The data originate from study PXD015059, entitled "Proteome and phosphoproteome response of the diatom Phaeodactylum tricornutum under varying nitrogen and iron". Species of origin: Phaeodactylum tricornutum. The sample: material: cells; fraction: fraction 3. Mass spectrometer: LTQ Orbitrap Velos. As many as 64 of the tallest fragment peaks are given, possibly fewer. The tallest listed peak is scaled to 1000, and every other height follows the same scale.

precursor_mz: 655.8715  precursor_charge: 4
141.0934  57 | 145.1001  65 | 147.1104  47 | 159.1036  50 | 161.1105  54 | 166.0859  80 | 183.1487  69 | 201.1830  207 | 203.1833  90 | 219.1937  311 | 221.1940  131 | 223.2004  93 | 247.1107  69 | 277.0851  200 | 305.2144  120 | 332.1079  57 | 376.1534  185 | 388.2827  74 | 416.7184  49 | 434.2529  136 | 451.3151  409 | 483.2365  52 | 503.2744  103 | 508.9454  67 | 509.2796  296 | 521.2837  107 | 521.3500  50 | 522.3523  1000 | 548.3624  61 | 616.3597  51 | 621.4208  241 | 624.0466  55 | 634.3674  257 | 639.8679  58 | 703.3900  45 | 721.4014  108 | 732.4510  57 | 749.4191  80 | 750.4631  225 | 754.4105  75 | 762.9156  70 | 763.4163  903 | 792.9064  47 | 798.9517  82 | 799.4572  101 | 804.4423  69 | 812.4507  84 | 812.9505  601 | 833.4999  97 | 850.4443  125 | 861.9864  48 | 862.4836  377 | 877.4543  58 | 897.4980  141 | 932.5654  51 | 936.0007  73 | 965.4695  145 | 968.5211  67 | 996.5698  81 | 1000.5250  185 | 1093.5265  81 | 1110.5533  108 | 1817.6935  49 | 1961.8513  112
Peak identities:
y_1 +K[iTRAQ8plex] 451.3151
y_2 +A 522.3523
y_3 +V 621.4208
y_4 +E 750.4631
y_5 +M[Oxidation] 897.4980
y_6 +V 996.5698
b_1 +[iTRAQ8plex]-E 434.2529
b_2 +S 521.2837
b_3 +L 634.3674
b_4 +S 721.4014
b_5 +E 850.4443
b_6 +D 965.4695
b_7 +Q 1093.5265
b_8 2+ +K[iTRAQ8plex] 763.4163
b_9 2+ +V 812.9505
b_10 2+ +V 862.4836
b_11 2+ +M[Oxidation] 936.0007
b_12 2+ +E 1000.5250
y_4-H2O 732.4510
y_5-CH4SO 833.4999
y_6-CH4SO 932.5654
b_2-H2O 503.2744
b_3-H2O 616.3597
b_4-H2O 703.3900
b_8-H2O 2+ 754.4105
b_9-NH3 2+ 804.4423
p-CH4SO 4+ 639.8679
int. VM[Oxidation] 247.1107
int. M[Oxidation]E 277.0851
int. SED 332.1079
int. VM[Oxidation]E 376.1534
intact tag 305.2144
Best match: [iTRAQ8plex]-ESLSEDQK[iTRAQ8plex]VVM[Oxidation]EVAK[iTRAQ8plex] (firm, 99%)
PTMs: an iTRAQ 8-plex tag on the N-terminus, an iTRAQ 8-plex tag on K8, oxidation on M11 and an iTRAQ 8-plex tag on K15; Molecular formula: C92[13C]21H194N27[15N]3O37S; Calculated mass: 2619.4557 Da; Matched intensity: 69%; Bonds covered: 14 of 14; Order taken from the database: none